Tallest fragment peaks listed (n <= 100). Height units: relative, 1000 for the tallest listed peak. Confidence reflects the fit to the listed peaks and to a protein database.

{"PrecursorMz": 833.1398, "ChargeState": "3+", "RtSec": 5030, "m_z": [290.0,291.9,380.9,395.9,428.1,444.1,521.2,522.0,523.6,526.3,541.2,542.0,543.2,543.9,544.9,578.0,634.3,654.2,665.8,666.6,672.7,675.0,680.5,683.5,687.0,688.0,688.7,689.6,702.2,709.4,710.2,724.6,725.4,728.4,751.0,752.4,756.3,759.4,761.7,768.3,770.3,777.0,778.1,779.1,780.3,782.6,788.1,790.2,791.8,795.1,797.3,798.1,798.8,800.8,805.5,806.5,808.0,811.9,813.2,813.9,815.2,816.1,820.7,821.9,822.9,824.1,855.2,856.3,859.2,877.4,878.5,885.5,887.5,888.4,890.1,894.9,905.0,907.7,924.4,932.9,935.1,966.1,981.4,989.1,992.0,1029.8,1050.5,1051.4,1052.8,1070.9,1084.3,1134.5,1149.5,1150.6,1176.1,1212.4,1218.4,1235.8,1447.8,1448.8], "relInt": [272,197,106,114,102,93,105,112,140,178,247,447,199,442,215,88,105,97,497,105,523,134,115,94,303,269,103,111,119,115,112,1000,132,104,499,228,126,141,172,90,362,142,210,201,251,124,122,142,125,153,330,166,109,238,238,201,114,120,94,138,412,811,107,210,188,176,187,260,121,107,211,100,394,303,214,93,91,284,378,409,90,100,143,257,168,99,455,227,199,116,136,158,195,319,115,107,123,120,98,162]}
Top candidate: IALQAAAEGVPITIVYPGVIYGPGK (90%)
Mods: none; Monoisotopic mass: 2496.3992 Da; Precursor error: -0.7 ppm; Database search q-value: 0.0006; Observed mass: 2496.398 Da
Peak identities: 724.6 = b15^2+, 665.8 = b14-18^2+, 1050.5 = y10, 932.9 = b19^2+, 887.5 = y9, 924.4 = b10, 989.1 = b20^2+, 1051.4 = y10 13C, 1149.5 = y11, 1134.5 = b12, 790.2 = y8, 675.0 = b14^2+, 1235.8 = b13, 1070.9 = b21^2+, 1176.1 = b24^2+, 395.9 = y8^2+, 634.3 = y6, 521.2 = y5, 1447.8 = b15, 768.3 = b8

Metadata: Digested with trypsin. Fragmented by CID. Fragment masses are of low resolution, good to about 0.5 m/z.